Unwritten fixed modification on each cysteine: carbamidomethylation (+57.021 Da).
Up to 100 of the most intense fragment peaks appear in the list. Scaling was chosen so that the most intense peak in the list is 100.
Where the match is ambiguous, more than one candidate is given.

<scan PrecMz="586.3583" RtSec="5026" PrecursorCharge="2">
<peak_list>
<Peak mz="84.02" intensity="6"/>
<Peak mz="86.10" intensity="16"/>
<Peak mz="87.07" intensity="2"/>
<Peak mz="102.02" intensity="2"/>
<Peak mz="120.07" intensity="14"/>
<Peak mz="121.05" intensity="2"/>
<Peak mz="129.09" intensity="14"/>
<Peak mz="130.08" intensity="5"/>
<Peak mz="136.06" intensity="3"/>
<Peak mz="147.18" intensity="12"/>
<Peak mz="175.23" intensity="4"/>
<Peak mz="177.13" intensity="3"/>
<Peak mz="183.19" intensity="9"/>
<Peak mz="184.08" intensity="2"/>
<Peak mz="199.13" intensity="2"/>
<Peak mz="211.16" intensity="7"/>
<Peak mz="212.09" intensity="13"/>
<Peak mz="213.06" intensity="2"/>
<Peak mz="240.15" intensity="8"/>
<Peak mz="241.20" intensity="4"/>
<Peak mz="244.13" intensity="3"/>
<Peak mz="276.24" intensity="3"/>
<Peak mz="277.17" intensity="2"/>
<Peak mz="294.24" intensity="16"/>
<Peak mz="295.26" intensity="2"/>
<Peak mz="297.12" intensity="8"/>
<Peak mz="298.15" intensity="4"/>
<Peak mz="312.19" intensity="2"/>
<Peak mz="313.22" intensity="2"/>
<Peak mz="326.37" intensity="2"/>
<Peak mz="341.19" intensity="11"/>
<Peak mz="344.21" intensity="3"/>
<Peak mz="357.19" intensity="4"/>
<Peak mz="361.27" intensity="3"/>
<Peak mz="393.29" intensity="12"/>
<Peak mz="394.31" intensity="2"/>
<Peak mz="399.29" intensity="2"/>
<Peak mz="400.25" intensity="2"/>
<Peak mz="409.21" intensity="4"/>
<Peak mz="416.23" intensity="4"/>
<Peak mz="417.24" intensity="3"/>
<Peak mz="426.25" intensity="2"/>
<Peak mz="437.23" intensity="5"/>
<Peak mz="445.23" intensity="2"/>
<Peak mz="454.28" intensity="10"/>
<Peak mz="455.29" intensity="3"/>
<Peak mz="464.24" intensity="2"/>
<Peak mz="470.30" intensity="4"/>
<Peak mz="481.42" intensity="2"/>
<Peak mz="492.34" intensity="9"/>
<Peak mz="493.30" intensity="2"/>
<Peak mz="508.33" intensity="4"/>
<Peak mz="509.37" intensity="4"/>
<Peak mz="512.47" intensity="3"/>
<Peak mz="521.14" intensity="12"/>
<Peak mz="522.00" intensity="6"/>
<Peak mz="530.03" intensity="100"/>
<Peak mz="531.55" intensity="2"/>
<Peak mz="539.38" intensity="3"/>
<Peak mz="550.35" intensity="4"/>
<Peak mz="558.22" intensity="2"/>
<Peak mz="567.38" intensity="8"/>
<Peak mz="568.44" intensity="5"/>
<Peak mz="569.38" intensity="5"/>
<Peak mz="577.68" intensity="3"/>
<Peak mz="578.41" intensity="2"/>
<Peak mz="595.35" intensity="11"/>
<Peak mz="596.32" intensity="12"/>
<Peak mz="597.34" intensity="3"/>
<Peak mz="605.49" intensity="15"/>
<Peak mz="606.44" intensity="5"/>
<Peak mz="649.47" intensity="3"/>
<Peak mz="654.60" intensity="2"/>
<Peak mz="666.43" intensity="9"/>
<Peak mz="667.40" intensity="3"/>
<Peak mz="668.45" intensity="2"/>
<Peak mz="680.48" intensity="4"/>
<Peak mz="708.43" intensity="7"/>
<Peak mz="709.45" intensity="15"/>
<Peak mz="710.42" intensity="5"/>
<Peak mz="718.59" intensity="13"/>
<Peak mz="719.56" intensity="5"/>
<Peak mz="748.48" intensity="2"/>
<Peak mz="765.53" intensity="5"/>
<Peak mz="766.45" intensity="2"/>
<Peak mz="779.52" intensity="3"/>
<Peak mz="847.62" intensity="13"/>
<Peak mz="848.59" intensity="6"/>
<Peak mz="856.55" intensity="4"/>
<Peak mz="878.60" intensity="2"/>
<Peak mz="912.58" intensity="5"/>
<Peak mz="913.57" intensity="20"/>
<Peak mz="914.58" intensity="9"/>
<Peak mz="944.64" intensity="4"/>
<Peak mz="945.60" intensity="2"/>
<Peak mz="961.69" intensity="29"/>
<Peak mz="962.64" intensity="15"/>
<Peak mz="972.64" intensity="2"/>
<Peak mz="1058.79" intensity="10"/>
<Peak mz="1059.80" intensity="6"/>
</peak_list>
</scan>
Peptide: LPNELLVVFK, 99%
Calculated mass: 1170.7012 Da; From protein: Myosin H (TGME49_243250, A0A125YQD4); Protein positions: 593-602; Precursor neutral mass: 1170.702 Da; Residues whose order the peaks leave open: none
Ion assignments: [(120.07, "Imm-F"), (129.09, "y1-H2O"), (147.18, "y1"), (183.19, "a2"), (211.16, "b2"), (276.24, "y2-H2O"), (294.24, "y2"), (393.29, "y3"), (394.31, "y3 13C"), (426.25, "a4"), (437.23, "b4-NH3"), (454.28, "b4"), (455.29, "b4 13C"), (492.34, "y4"), (493.30, "y4 13C"), (530.03, "y9 2+"), (539.38, "a5"), (550.35, "b5-NH3"), (567.38, "b5"), (605.49, "y5"), (606.44, "y5 13C"), (680.48, "b6"), (718.59, "y6"), (719.56, "y6 13C"), (779.52, "b7"), (847.62, "y7"), (848.59, "y7 13C"), (878.60, "b8"), (944.64, "y8-NH3"), (945.60, "y8-NH3 13C"), (961.69, "y8"), (962.64, "y8 13C"), (1058.79, "y9"), (1059.80, "y9 13C")]

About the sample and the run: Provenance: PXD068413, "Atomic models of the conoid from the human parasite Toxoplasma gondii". The sample was obtained from Toxoplasma gondii. The proteins underwent trypsin digestion. The mass spectrometer used for acquisition was Orbitrap Eclipse. Fragment masses are of low resolution, good to about 0.5 m/z.